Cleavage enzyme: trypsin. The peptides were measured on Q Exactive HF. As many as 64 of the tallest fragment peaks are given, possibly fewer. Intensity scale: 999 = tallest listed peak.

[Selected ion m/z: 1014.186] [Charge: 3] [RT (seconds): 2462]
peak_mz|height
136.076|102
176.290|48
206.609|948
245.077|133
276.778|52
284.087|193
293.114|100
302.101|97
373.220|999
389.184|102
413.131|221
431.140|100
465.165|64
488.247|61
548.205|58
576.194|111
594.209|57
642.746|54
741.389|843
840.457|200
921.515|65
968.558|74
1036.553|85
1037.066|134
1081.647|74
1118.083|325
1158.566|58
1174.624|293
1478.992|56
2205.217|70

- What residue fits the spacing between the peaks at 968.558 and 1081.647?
  The two peaks differ by 113.089; this matches leucine or isoleucine (L/I), residue mass 113.084.

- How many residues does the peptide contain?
  The peptide is 27 residues long.

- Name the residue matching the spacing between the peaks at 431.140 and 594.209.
  They sit 163.069 apart, and that matches tyrosine (Y) (residue mass 163.063).

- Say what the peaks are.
  136.076 Imm-Y, 245.077 int. DE, 284.087 b3-H2O, 293.114 int. EY, 302.101 b3, 373.220 y3, 413.131 b4-H2O, 431.140 b4, 465.165 int. GDEY, 488.247 y4, 576.194 b5-H2O, 594.209 b5, 741.389 y7, 840.457 y8, 921.515 y17++, 968.558 y9, 1036.553 y19++, 1081.647 y10, 1118.083 y20++, 1174.624 y21++

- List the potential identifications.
  EGDEYVIYTEGSNFKQVLKVPGVDPTR - confident, 99%